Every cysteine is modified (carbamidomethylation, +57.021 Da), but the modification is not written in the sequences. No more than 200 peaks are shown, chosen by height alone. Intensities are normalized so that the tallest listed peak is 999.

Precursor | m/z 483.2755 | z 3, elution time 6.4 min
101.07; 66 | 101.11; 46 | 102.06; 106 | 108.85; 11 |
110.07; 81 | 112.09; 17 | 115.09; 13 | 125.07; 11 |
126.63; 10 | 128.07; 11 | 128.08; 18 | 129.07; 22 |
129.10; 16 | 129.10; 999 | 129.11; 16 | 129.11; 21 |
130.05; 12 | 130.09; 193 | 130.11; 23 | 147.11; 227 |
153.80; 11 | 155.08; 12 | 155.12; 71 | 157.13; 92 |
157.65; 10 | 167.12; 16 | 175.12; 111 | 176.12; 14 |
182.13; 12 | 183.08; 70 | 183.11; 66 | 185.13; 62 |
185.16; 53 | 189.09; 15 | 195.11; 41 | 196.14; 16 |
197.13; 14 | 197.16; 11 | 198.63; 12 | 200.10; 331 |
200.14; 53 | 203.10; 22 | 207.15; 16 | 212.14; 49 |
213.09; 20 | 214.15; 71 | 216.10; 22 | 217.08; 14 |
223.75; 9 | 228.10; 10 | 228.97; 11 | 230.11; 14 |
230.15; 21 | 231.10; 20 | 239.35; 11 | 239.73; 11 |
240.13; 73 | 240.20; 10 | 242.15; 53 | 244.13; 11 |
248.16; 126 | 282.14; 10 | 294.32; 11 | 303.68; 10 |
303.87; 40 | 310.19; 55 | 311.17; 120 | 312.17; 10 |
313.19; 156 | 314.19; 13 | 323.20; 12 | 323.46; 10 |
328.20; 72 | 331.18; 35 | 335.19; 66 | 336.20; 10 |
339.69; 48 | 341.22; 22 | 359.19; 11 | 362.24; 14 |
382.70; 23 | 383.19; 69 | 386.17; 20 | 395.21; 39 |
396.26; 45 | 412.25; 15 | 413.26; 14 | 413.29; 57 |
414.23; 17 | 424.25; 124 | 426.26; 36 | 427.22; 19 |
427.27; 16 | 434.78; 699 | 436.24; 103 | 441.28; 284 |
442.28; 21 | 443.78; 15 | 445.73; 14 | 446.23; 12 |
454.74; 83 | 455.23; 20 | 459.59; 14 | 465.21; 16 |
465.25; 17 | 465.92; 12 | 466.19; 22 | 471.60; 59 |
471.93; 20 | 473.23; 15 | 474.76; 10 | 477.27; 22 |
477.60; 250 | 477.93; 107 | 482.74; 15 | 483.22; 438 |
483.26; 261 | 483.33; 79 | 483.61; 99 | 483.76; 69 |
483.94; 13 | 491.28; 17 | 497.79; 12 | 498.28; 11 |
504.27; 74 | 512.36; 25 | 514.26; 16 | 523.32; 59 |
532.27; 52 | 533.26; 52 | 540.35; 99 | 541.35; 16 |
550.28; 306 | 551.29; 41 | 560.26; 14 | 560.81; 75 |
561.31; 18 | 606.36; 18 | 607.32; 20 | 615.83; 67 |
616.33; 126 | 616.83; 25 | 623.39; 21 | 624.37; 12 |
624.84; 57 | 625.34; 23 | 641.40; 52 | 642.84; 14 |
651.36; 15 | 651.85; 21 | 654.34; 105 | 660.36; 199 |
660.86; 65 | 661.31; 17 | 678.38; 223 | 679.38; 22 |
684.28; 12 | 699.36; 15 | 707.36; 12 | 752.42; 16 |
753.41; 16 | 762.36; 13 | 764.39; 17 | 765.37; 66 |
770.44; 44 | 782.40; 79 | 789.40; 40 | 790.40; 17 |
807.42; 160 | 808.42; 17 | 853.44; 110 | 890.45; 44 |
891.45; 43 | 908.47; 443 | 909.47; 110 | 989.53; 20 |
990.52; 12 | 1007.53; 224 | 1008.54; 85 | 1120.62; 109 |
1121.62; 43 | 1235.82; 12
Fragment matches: 147.11 [y1]; 248.16 [y2]; 335.19 [y3]; 436.24 [y4]; 550.28 [y5]; 678.38 [y6]; 339.69 [y6 2+]; 807.42 [y7]; 908.47 [y8]; 454.74 [y8 2+]; 1007.53 [y9]; 504.27 [y9 2+]; 1120.62 [y10]; 560.81 [y10 2+]; 624.84 [y11 2+]; 660.36 [y12 2+]; 200.14 [b2]; 328.20 [b3]; 441.28 [b4]; 540.35 [b5]; 641.40 [b6]; 770.44 [b7]; 651.36 [b12 2+]; 129.10 [y1-H2O]; 130.09 [y1-NH3]; 230.15 [y2-H2O]; 532.27 [y5-H2O]; 533.26 [y5-NH3]; 331.18 [y6-NH3 2+]; 789.40 [y7-H2O]; 395.21 [y7-H2O 2+]; 890.45 [y8-H2O]; 445.73 [y8-H2O 2+]; 446.23 [y8-NH3 2+]; 989.53 [y9-H2O]; 615.83 [y11-H2O 2+]; 616.33 [y11-NH3 2+]; 651.85 [y12-NH3 2+]; 182.13 [b2-H2O]; 183.11 [b2-NH3]; 310.19 [b3-H2O]; 311.17 [b3-NH3]; 424.25 [b4-NH3]; 212.14 [b4-H2O 2+]; 523.32 [b5-NH3]; 623.39 [b6-H2O]; 624.37 [b6-NH3]; 752.42 [b7-H2O]; 753.41 [b7-NH3]; 497.79 [b9-H2O 2+]; 642.84 [b12-NH3 2+]; 101.11 [a1]; 413.29 [a4]; 512.36 [a5]; 477.27 [p-H2O 3+]; 477.60 [p-NH3 3+]; 189.09 [int TS]; 200.10 [int AQ]; 203.10 [int TE-CO]; 213.09 [int TE-H2O]; 214.15 [int QI-CO]; 216.10 [int NT]; 231.10 [int TE]; 242.15 [int QI]; 313.19 [int AQI]; 341.22 [int QIV]; 359.19 [int TEK]; 412.25 [int AQIV]; 473.23 [int TEKN]; 101.07 [imm(Q)]; 102.06 [imm(E)]; 312.17 [b3-NH3 13C]; 314.19 [int AQI 13C]; 336.20 [y3 13C]; 442.28 [b4 13C]; 477.93 [p-NH3 3+ 13C]; 541.35 [b5 13C]; 551.29 [y5 13C]; 561.31 [y10 2+ 13C]; 616.83 [y11-NH3 2+ 13C]; 625.34 [y11 2+ 13C]; 660.86 [y12 2+ 13C]; 679.38 [y6 13C]; 790.40 [y7-H2O 13C]; 808.42 [y7 13C]; 891.45 [y8-H2O 13C]; 909.47 [y8 13C]; 990.52 [y9-H2O 13C]; 1008.54 [y9 13C]; 1121.62 [y10 13C]
Proposed sequence: KAQIVTEKNTSTK
Estimated confidence: 0.99
Other candidates: nothing close
Elemental formula: C61H110N18O22
Calculated monoisotopic mass: 1446.8042 Da
Error: +0.3 ppm
Explained intensity: 66%
Bond coverage: 12 of 12
Species: Homo sapiens
Measured neutral mass: 1446.805 Da
Residues the ladder does not order: none

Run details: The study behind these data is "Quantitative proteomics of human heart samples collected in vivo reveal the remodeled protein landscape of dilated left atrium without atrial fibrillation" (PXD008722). The sample originates from Homo sapiens. Recorded for this sample: material: right atrium biopsy; clinical group: mitral valve regurgitation; fraction: 2. Enzymatic digestion was performed using trypsin. Precursors were fragmented using HCD; instrument: Q Exactive.